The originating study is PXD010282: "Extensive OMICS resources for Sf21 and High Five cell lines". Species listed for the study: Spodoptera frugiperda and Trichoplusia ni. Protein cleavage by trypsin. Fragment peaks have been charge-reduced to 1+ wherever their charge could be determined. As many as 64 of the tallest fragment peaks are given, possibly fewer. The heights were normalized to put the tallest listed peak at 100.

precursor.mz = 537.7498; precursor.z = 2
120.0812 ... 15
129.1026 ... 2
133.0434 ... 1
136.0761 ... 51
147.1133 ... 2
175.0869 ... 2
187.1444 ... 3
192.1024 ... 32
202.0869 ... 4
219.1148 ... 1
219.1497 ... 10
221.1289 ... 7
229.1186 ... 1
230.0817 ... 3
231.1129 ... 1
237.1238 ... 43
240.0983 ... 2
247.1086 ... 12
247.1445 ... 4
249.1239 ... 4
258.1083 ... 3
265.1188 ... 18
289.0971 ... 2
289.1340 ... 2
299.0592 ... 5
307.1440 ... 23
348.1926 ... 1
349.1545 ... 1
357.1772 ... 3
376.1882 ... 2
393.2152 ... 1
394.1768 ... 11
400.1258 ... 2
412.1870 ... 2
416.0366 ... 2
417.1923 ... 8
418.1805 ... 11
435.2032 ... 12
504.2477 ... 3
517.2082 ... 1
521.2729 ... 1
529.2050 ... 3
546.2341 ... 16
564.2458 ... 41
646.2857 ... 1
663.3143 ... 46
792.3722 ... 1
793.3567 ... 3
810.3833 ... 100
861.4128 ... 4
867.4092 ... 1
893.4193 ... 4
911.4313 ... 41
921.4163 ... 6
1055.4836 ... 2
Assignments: 147.1133 -> y1, 307.1440 -> y2, 435.2032 -> y3, 564.2458 -> y4, 663.3143 -> y5, 810.3833 -> y6, 911.4313 -> y7, 265.1188 -> b2, 412.1870 -> b3, 129.1026 -> y1-H2O, 289.1340 -> y2-H2O, 417.1923 -> y3-H2O, 418.1805 -> y3-NH3, 546.2341 -> y4-H2O, 646.2857 -> y5-NH3, 792.3722 -> y6-H2O, 793.3567 -> y6-NH3, 893.4193 -> y7-H2O, 247.1086 -> b2-H2O, 394.1768 -> b3-H2O, 237.1238 -> a2, 219.1497 -> internal FV-CO, 221.1289 -> internal TF-CO, 229.1186 -> internal VE, 231.1129 -> internal TF-H2O, 240.0983 -> internal EQ-H2O, 247.1445 -> internal FV, 249.1239 -> internal TF, 258.1083 -> internal EQ, 289.0971 -> internal QC[Carbamidomethyl], 348.1926 -> internal TFV, 357.1772 -> internal VEQ, 376.1882 -> internal FVE, 504.2477 -> internal FVEQ, 517.2082 -> internal VEQC[Carbamidomethyl], 120.0812 -> F immonium, 133.0434 -> C(cam) immonium, 136.0761 -> Y immonium
Top candidate: YTFVEQC[Carbamidomethyl]K
P(correct): 0.99
Could also be: none in contention
PTMs: carbamidomethylation on C7
Molecular formula: C48H71N11O15S
Mass error: -0.1 ppm
Bond coverage: 7 of 7
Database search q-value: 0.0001
Neutral mass: 1073.485 Da